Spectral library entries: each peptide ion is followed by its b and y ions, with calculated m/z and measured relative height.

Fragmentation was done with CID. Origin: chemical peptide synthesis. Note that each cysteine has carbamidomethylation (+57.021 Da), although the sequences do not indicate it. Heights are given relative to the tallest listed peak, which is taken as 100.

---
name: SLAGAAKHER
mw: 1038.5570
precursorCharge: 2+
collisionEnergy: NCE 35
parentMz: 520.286
Mz: [175.119, 201.123, 272.160, 304.162, 320.680, 329.182, 356.198, 384.709, 400.219, 420.228, 433.230, 441.220, 471.256, 476.770, 569.315, 599.351, 640.353, 711.390, 736.410, 768.411, 839.448, 865.453]
rel_int: [8, 10, 3, 10, 2, 3, 4, 27, 7, 100, 4, 44, 7, 10, 21, 6, 30, 9, 1, 25, 33, 17]
ann: ["y1", "b2", "b3", "y2", "y5^2+", "b4", "y6^2+", "y7^2+", "b5", "y8^2+", "b9^2+", "y3", "b6", "y9^2+", "y4", "b7", "y5", "y6", "b8", "y7", "y8", "b9"]

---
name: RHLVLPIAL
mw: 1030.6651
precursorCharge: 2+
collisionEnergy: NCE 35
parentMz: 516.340
Mz: [203.139, 294.167, 310.206, 358.732, 407.251, 413.276, 415.274, 450.793, 506.320, 526.360, 619.404, 829.541, 900.578]
rel_int: [7, 1, 2, 18, 2, 34, 36, 100, 17, 10, 51, 18, 5]
ann: ["y2", "b2", "b5^2+", "b6^2+", "b3", "y4", "b7^2+", "b8^2+", "b4", "y5", "b5", "b7", "b8"]

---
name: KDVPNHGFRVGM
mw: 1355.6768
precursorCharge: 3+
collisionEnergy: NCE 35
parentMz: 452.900
Mz: [343.198, 346.180, 374.690, 402.203, 440.250, 462.249, 507.751, 554.293, 557.285, 609.318, 614.798, 666.339]
rel_int: [3, 16, 13, 32, 3, 3, 48, 10, 42, 19, 100, 61]
ann: ["b3", "b6^2+", "b7^2+", "y7^2+", "b4", "y4", "y9^2+", "b5", "y10^2+", "y5", "y11^2+", "y6"]

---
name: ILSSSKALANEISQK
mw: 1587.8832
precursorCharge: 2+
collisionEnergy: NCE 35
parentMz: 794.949
Mz: [227.175, 275.171, 314.207, 344.205, 362.203, 400.747, 451.751, 475.287, 487.269, 488.271, 493.287, 551.317, 557.809, 594.833, 604.330, 614.351, 616.366, 638.349, 657.867, 681.865, 687.404, 718.373, 721.896, 738.407, 789.410, 800.488, 871.525, 902.494, 973.531, 985.568, 1101.626, 1114.610, 1188.658, 1227.694, 1275.690, 1314.726, 1362.722, 1442.785]
rel_int: [2, 4, 2, 2, 34, 4, 2, 21, 5, 5, 2, 4, 8, 10, 14, 2, 21, 10, 6, 83, 31, 34, 3, 29, 22, 10, 22, 50, 100, 8, 22, 18, 12, 28, 7, 13, 19, 16]
ann: ["b2", "y2", "b3", "b7^2+", "y3", "b8^2+", "y8^2+", "y4", "y9^2+", "b5", "b10^2+", "y10^2+", "b11^2+", "y11^2+", "y5", "b12^2+", "b6", "y12^2+", "b13^2+", "y13^2+", "b7", "y6", "b14^2+", "y14^2+", "y7", "b8", "b9", "y8", "y9", "b10", "y10", "b11", "y11", "b12", "y12", "b13", "y13", "b14"]

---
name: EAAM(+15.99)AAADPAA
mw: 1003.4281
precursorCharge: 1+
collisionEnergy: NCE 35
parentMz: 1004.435
Mz: [419.159, 444.209, 490.197, 561.234, 586.283, 632.271, 733.319, 747.298, 804.356, 844.351, 915.388]
rel_int: [3, 3, 4, 15, 4, 22, 5, 100, 3, 3, 52]
ann: ["b4", "y5", "b5", "b6", "y7", "b7", "y8", "b8", "y9", "b9", "b10"]

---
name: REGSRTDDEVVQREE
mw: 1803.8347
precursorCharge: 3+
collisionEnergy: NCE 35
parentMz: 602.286
Mz: [286.151, 293.656, 330.669, 343.172, 344.180, 380.203, 401.694, 430.204, 433.204, 444.725, 459.207, 502.238, 523.729, 559.752, 561.263, 573.263, 586.306, 610.276, 622.797, 660.331, 687.353, 688.326, 731.842, 759.400, 760.353, 764.877, 802.380, 824.874, 829.398, 888.442, 917.407, 1003.469, 1219.544]
rel_int: [1, 4, 3, 1, 3, 3, 48, 3, 4, 2, 100, 7, 16, 44, 10, 12, 4, 1, 13, 15, 13, 3, 1, 15, 14, 4, 1, 8, 10, 40, 4, 19, 1]
ann: ["b2", "b5^2+", "y5^2+", "b3", "b6^2+", "y6^2+", "b7^2+", "b4", "y3", "y7^2+", "b8^2+", "y8^2+", "b9^2+", "y9^2+", "y4", "b10^2+", "b5", "y10^2+", "b11^2+", "y5", "b6", "y11^2+", "y12^2+", "y6", "y13^2+", "b13^2+", "b7", "y14^2+", "b14^2+", "y7", "b8", "y8", "y10"]